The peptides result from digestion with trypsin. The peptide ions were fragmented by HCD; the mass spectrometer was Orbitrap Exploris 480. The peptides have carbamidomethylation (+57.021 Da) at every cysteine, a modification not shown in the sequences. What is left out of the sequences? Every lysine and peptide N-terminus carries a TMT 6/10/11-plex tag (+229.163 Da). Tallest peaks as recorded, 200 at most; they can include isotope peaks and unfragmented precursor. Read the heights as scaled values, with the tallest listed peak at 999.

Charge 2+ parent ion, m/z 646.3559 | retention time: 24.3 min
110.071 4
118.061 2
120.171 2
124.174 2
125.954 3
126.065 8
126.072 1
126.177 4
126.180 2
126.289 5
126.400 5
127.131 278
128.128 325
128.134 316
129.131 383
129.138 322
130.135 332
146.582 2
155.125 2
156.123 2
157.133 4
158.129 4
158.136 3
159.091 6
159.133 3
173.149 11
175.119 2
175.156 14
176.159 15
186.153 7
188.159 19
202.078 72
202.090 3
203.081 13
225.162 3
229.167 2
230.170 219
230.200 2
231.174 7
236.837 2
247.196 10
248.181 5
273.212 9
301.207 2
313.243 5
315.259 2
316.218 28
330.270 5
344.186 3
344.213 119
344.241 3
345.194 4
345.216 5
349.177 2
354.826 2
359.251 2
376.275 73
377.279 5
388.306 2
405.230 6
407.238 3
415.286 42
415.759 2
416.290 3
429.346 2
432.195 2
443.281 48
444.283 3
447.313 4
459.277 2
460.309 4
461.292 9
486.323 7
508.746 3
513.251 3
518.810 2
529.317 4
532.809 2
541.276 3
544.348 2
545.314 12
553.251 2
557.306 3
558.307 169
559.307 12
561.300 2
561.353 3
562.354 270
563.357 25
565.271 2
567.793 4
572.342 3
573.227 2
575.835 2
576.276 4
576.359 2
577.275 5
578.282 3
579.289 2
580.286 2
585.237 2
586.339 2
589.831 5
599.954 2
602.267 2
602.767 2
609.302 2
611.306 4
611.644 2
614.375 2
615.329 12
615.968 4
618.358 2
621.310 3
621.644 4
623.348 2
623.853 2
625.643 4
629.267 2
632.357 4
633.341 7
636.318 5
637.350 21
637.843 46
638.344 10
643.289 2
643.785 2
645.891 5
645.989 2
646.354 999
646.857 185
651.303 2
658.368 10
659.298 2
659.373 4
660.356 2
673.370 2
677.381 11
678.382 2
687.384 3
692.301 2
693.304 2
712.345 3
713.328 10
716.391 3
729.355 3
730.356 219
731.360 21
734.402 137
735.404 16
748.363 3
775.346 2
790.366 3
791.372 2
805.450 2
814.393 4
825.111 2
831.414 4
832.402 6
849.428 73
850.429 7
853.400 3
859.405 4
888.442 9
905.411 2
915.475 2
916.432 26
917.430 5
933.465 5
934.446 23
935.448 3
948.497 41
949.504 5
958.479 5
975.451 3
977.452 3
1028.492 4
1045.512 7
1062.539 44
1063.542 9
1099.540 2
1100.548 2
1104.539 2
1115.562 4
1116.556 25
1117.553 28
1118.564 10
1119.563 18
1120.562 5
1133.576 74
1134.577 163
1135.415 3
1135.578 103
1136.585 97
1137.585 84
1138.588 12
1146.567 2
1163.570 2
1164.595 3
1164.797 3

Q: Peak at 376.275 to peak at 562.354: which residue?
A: Subtraction gives 186.079, which matches the residue mass of tryptophan (W) (186.079).

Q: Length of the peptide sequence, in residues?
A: Peptide length = 7 residues.

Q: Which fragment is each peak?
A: 376.275 = y_1 | 562.354 = y_2 | 677.381 = y_3 | 734.402 = y_4 | 849.428 = y_5 | 948.497 = y_6 | 344.213 = b_1 | 443.281 = b_2 | 558.307 = b_3 | 615.329 = b_4 | 730.356 = b_5 | 916.432 = b_6 | 359.251 = y_1-NH3 | 544.348 = y_2-H2O | 659.373 = y_3-H2O | 660.356 = y_3-NH3 | 716.391 = y_4-H2O | 831.414 = y_5-H2O | 832.402 = y_5-NH3 | 541.276 = b_3-NH3 | 712.345 = b_5-H2O | 713.328 = b_5-NH3 | 316.218 = a_1 | 415.286 = a_2 | 888.442 = a_6 | 637.350 = prec-H2O++ | 637.843 = prec-NH3++ | 646.354 = prec++ | 159.091 = immonium W | 230.170 = tag ion | 127.131 = reporter ion | 128.128 = reporter ion | 128.134 = reporter ion | 129.131 = reporter ion | 129.138 = reporter ion | 130.135 = reporter ion | 231.174 = tag ion M+1 | 345.216 = b_1 M+1 | 377.279 = y_1 M+1 | 416.290 = a_2 M+1 | 444.283 = b_2 M+1 | 559.307 = b_3 M+1 | 563.357 = y_2 M+1 | 638.344 = prec-NH3++ M+1 | 646.857 = prec++ M+1 | 678.382 = y_3 M+1 | 731.360 = b_5 M+1 | 735.404 = y_4 M+1 | 850.429 = y_5 M+1 | 917.430 = b_6 M+1 | 949.504 = y_6 M+1

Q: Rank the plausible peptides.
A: NVN(deam)GDWK
Conf.: 99%

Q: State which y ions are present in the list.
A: y1, y2, y3, y4, y5 and y6.